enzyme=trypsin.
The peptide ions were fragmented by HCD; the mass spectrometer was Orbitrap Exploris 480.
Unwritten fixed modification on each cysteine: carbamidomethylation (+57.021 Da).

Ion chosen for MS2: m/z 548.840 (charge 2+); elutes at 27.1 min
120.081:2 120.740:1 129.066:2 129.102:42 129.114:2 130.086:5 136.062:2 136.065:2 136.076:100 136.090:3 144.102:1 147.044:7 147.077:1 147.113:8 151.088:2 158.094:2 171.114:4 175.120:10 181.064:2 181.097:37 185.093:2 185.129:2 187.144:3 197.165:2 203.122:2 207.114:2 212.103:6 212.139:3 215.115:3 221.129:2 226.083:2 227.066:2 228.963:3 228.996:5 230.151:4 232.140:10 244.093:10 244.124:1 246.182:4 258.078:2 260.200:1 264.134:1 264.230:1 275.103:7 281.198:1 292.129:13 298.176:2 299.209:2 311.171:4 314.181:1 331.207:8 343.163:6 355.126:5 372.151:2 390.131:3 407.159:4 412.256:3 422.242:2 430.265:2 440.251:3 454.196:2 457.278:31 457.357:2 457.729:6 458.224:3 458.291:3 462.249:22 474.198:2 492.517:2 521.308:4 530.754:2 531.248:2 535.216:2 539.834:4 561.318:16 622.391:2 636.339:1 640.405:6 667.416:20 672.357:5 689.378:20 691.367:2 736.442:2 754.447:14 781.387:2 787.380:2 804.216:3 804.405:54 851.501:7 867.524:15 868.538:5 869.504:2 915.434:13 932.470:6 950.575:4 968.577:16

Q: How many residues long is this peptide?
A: 10 residues in total.

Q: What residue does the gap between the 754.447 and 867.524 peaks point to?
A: It works out to 113.077, which fits leucine or isoleucine (L/I) (residue mass 113.084).

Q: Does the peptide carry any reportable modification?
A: No, there is none to report.

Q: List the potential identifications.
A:
1. KTLSPLPNVK (99%)

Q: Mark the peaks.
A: 147.113 (y1+) | 246.182 (y2+) | 457.278 (y4+) | 667.416 (y6+) | 754.447 (y7+) | 867.524 (y8+) | 968.577 (y9+) | 230.151 (b2+) | 430.265 (b4+) | 640.405 (b6+) | 851.501 (b8+) | 950.575 (b9+) | 129.102 (y1-H2O+) | 130.086 (y1-NH3+) | 440.251 (y4-NH3+) | 736.442 (y7-H2O+) | 212.139 (b2-H2O+) | 412.256 (b4-H2O+) | 622.391 (b6-H2O+) | 539.834 (precursor-H2O++) | 298.176 (int. LSP) | 311.171 (int. PNV) | 422.242 (int. PLPN) | 521.308 (int. PLPNV)
Likely co-fragmented peptide: YQDQVMVGR [z=2] - 175.120 (y1+) | 232.140 (y2+) | 292.129 (b2+) | 331.207 (y3+) | 407.159 (b3+) | 462.249 (y4+) | 535.216 (b4+) | 561.318 (y5+) | 689.378 (y6+) | 804.405 (y7+) | 932.470 (y8+)